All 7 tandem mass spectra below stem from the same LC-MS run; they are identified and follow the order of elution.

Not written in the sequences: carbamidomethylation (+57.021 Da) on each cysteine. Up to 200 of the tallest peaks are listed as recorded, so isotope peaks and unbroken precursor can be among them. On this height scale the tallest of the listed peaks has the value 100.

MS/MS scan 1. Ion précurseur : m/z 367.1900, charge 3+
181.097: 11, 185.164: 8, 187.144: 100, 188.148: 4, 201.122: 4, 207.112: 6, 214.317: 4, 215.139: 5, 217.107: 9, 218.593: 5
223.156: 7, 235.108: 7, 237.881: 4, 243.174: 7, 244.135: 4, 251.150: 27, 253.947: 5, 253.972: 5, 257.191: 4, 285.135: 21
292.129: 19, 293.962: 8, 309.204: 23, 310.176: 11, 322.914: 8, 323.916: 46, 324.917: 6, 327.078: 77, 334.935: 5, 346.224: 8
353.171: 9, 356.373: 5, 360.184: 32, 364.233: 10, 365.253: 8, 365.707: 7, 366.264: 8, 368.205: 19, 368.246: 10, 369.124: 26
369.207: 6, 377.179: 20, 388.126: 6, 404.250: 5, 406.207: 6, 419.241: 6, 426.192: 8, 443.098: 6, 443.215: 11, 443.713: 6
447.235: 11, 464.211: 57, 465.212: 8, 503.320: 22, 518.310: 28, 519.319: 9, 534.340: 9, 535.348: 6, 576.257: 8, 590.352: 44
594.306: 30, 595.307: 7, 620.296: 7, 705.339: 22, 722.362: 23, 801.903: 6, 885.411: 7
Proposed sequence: TIYQFHYK - confident
Modifications: none | Share of listed intensity explained: 25% | Cleavages seen: 5 of 7 | Stretches of unproven order: T1-I2, Y7-K8
Fragment ions: a2 187.144; a2 isotope 188.148; b2 215.139; y2 310.176; y5-NH3^2+ 353.171; y6^2+ 443.215; y6^2+ isotope 443.713; y3 447.235; int(YQFH) 576.257; y4 594.306; y4 isotope 595.307; y5-NH3 705.339; y5 722.362

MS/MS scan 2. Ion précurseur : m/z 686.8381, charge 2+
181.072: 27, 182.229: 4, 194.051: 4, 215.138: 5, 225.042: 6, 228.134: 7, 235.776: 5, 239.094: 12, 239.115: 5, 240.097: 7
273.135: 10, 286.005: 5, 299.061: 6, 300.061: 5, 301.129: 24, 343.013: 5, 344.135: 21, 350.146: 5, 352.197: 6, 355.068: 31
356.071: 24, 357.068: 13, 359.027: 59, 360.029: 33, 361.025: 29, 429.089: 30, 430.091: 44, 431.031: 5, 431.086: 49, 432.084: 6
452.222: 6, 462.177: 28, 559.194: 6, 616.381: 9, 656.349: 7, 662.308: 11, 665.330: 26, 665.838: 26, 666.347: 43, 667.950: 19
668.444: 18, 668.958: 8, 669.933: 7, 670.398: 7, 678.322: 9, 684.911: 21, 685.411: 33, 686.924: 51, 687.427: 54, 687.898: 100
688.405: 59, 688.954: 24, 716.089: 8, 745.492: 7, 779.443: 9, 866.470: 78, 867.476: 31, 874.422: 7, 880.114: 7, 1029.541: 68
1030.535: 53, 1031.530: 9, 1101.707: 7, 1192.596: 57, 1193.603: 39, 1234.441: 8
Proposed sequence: [Carbamyl]-HYYSITINYR - confident
Modifications: carbamylation on the N-terminus | Share of listed intensity explained: 27% | Cleavages seen: 6 of 9 | Stretches of unproven order: T6-I7, N8-R10
Fragment ions: b1 181.072; b2 344.135; y3 452.222; y5 666.347; prec-NH3^2+ 678.322; y6 779.443; y7 866.470; y7 isotope 867.476; y8 1029.541; y9 1192.596; y9 isotope 1193.603

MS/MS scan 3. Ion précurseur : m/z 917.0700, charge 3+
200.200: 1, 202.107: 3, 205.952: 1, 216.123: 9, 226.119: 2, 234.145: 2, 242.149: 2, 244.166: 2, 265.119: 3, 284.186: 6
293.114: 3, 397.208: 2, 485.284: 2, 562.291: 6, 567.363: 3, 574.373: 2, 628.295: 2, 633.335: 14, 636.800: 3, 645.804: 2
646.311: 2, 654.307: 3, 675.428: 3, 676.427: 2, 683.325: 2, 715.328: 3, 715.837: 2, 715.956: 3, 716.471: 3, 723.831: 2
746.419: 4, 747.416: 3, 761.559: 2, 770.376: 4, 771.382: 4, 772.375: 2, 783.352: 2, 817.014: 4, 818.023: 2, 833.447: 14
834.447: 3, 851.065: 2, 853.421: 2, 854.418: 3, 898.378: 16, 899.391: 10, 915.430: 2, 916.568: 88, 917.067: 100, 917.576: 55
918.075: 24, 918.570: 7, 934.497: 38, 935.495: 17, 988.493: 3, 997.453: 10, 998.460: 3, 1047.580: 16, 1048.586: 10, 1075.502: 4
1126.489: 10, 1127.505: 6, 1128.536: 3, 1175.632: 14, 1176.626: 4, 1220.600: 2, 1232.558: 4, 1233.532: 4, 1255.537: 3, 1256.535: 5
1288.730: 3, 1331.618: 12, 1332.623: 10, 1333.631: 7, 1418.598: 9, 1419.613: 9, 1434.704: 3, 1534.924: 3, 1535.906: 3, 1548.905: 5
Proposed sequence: YKYEVEDFTGVYEEVDEEQYSK - fairly confident
Modifications: none | Share of listed intensity explained: 16% | Cleavages seen: 10 of 21 | Stretches of unproven order: Y1-G10, E18-Q19, S21-K22
Fragment ions: y2 234.145; y3 397.208; y5 654.307; y6 783.352; y7 898.378; y8 997.453; y8 isotope 998.460; y9 1126.489; b10 1232.558; y10 1255.537; y10 isotope 1256.535; b11 1331.618; b11 isotope 1332.623; b11 2nd isotope 1333.631; y11 1418.598; y11 isotope 1419.613

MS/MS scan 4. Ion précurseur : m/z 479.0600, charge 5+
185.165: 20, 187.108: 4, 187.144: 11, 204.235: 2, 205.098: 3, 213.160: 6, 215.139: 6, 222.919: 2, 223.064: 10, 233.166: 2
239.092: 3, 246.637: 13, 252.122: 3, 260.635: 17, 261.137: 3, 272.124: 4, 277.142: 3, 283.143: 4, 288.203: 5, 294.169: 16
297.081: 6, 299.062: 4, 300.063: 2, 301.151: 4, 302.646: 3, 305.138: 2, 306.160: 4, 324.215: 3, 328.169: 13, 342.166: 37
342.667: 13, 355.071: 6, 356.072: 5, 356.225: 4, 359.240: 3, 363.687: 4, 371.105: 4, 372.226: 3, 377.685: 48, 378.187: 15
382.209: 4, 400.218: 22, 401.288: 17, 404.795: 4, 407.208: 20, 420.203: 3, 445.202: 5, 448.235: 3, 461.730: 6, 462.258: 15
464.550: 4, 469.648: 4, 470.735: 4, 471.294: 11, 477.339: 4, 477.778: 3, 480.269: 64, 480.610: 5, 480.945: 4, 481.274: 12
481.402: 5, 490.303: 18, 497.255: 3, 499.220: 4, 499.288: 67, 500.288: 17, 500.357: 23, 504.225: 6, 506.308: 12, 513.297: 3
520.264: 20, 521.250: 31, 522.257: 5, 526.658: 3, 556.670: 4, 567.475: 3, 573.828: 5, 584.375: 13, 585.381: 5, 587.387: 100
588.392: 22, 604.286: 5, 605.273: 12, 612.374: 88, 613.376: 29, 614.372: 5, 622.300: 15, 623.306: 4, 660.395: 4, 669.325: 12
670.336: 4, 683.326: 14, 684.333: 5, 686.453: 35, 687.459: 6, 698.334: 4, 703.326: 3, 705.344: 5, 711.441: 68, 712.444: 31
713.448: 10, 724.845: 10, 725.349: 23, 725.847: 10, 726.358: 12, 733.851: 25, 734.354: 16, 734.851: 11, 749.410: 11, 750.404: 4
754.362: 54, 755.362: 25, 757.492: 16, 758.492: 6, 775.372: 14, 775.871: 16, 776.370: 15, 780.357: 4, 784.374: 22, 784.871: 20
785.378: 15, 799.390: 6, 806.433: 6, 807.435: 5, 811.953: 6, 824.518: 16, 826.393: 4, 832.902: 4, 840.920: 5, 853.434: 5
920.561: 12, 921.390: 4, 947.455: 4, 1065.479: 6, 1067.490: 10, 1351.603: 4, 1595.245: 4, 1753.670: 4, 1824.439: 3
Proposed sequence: KGDVVIVLTGWRPGSGFTNTMR - confident
Modifications: none | Share of listed intensity explained: 46% | Cleavages seen: 15 of 21 | Stretches of unproven order: K1-D3, W11-R12, P13-S15, M21-R22
Fragment ions: int(VI-CO) 185.165; int(LT-CO) 187.144; int(GF) 205.098; int(VI) 213.160; int(LT) 215.139; y4-H2O^2+ 252.122; int(GDV) 272.124; b3-H2O 283.143; b3 301.151; y5-H2O^2+ 302.646; y2 306.160; b7^2+ 356.225; a4 372.226; b4-H2O 382.209; b4 400.218; y3 407.208; a5 471.294; b5 499.288; b5 isotope 500.288; y4-NH3 504.225; y4 521.250; y4 isotope 522.257; a6 584.375; a6 isotope 585.381; y5-H2O 604.286; y5-NH3 605.273; b6 612.374; b6 isotope 613.376; y5 622.300; y5 isotope 623.306; y12^2+ 705.344; b7 711.441; b7 isotope 712.444; b7 2nd isotope 713.448; y13-H2O^2+ 724.845; y13-NH3^2+ 725.349; y13-NH3^2+ isotope 725.847; y13^2+ 733.851; y13^2+ isotope 734.354; y13^2+ 2nd isotope 734.851; y14-H2O^2+ 775.372; y14-NH3^2+ 775.871; y14-NH3^2+ isotope 776.370; y14^2+ 784.374; y14^2+ isotope 784.871; y14^2+ 2nd isotope 785.378; b16^2+ 811.953; b8 824.518; y7 826.393; y15^2+ 840.920; y10 1067.490

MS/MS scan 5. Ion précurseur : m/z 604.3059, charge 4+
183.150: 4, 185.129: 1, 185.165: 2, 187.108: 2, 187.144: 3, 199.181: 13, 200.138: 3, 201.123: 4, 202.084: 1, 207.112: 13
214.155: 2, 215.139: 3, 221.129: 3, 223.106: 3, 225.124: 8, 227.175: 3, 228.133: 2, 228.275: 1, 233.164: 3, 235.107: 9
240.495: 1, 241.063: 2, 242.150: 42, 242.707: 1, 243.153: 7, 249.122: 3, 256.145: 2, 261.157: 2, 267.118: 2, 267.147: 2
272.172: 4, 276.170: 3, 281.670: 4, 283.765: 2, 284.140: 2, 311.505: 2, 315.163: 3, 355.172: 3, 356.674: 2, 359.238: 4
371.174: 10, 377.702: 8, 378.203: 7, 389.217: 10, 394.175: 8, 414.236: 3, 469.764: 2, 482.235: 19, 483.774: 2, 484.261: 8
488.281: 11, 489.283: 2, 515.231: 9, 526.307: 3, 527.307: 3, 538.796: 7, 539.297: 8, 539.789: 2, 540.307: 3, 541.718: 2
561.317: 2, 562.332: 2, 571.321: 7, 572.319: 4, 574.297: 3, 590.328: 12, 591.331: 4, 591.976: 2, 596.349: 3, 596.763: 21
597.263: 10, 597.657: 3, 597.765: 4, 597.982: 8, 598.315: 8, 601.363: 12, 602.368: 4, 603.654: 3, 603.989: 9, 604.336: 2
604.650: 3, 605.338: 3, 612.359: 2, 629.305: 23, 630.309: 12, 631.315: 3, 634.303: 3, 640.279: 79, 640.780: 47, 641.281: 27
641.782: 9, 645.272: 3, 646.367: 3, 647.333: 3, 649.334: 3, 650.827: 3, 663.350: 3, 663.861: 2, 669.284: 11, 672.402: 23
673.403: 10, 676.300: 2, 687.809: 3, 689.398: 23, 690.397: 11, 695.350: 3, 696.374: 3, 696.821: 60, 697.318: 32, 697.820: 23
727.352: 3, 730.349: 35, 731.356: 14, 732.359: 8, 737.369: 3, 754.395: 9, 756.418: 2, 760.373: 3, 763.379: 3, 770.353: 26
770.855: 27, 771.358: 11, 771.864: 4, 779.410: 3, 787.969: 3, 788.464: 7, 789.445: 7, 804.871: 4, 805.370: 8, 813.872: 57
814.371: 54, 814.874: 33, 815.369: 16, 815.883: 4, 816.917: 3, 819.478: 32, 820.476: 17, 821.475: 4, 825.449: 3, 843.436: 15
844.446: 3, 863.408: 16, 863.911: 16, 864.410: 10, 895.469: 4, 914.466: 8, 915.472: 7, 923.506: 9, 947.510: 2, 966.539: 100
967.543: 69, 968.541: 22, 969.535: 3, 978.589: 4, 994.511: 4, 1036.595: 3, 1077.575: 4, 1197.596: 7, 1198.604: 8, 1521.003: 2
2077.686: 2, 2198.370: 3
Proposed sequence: FKNSLVVSFLSYCDYYRPR - confident
Modifications: only the fixed ones | Share of listed intensity explained: 44% | Cleavages seen: 11 of 18 | Stretches of unproven order: F1-K2, N3-L5, C13-D14, Y15-R17, P18-R19
Fragment ions: y2 272.172; b2 276.170; y5^2+ 377.702; y5^2+ isotope 378.203; int(NSLV) 414.236; y7^2+ 515.231; a5 562.332; b5 590.328; b5 isotope 591.331; y8^2+ 596.763; y8^2+ isotope 597.263; y8^2+ 2nd isotope 597.765; y9^2+ 640.279; y9^2+ isotope 640.780; y9^2+ 2nd isotope 641.281; y9^2+ 3rd isotope 641.782; y10-H2O^2+ 687.809; b6 689.398; b6 isotope 690.397; y10^2+ 696.821; y10^2+ isotope 697.318; y10^2+ 2nd isotope 697.820; y5-NH3 737.369; y5 754.395; y11^2+ 770.353; y11^2+ isotope 770.855; y11^2+ 2nd isotope 771.358; y11^2+ 3rd isotope 771.864; b7 788.464; y12-H2O^2+ 804.871; y12^2+ 813.872; y12^2+ isotope 814.371; y12^2+ 2nd isotope 814.874; y12^2+ 3rd isotope 815.369; y13^2+ 863.408; y13^2+ isotope 863.911; y13^2+ 2nd isotope 864.410

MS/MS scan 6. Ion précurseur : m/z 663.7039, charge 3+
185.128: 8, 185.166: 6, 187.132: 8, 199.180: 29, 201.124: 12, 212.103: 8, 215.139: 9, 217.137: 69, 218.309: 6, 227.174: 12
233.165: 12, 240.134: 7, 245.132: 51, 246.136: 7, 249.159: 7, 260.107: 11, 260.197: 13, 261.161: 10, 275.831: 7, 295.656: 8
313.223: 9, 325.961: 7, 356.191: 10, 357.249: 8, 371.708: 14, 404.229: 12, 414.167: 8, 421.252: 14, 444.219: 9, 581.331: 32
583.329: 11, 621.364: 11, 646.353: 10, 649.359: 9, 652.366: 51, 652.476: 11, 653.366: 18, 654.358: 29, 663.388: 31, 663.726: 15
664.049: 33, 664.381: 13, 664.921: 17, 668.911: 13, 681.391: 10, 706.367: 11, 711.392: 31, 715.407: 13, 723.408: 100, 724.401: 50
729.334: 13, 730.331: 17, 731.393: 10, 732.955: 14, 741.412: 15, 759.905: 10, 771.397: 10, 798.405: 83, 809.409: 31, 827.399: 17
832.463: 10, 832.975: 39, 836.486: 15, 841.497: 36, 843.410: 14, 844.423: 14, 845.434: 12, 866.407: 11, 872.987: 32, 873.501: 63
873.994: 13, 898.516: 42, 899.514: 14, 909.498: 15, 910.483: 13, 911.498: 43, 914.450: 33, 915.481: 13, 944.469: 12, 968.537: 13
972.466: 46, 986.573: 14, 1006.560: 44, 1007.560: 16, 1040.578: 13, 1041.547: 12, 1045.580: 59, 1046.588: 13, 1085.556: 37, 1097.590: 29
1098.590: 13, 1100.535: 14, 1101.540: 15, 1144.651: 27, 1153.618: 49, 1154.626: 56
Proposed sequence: MILLGHNLGGFLAAAYSLK - confident
Modifications: none | Share of listed intensity explained: 33% | Cleavages seen: 11 of 18 | Stretches of unproven order: M1-I2, H6-L8, A15-S17, L18-K19
Fragment ions: a2 217.137; b2 245.132; b2 isotope 246.136; y2 260.197; y5 581.331; y6 652.366; y6 isotope 653.366; y13-NH3^2+ 654.358; y7-NH3 706.367; y7 723.408; y14^2+ 731.393; y15^2+ 759.905; y8 836.486; y17^2+ 872.987; b10 1006.560; b10 isotope 1007.560; y10 1040.578; y11 1097.590; y11 isotope 1098.590; b11 1153.618; b11 isotope 1154.626

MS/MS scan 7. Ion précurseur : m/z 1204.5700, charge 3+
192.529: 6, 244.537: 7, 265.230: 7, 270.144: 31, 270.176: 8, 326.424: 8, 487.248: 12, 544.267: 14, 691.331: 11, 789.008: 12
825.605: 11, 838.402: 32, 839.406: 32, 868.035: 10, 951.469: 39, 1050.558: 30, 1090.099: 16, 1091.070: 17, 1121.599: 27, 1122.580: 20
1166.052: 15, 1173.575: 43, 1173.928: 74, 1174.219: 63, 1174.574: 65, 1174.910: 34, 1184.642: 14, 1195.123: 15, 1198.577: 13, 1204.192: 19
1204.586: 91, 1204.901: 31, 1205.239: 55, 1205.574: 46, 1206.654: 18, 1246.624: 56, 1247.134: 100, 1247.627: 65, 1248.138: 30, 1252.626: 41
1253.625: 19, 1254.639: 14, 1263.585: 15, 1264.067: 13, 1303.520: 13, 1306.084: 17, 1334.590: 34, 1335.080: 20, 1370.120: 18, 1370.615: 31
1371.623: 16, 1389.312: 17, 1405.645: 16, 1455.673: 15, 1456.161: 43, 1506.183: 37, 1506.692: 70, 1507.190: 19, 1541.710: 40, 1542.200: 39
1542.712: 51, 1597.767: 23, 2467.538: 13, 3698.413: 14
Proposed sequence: ISSIQATTAAGSGHPTSCCSAAEIMAVLFFHTMR at M+1 - fairly confident
Modifications: only the fixed ones | Share of listed intensity explained: 31% | Cleavages seen: 10 of 33 | Stretches of unproven order: I1-Q5, T8-I24, H31-R34
Fragment ions: b3-H2O 270.144; y4 544.267; y5 691.331; y6 838.402; y6 isotope 839.406; y7 951.469; y8 1050.558; y9 1121.599; prec-NH3^3+ 1198.577; y10 1252.626; y10 isotope 1253.625; y10 2nd isotope 1254.639; y27^2+ 1455.673; y28^2+ 1506.183; y28^2+ isotope 1506.692; y28^2+ 2nd isotope 1507.190; y29^2+ 1541.710; y29^2+ isotope 1542.200; y29^2+ 2nd isotope 1542.712

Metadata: Sample from Homo sapiens. Sample conditions: strain: U87 glioma cell line; genotype: wild type (parental, without EGFRvIII); treatment: erlotinib; extract: phosphotyrosine immunoprecipitation. The protease used was trypsin. Dissociation method: HCD.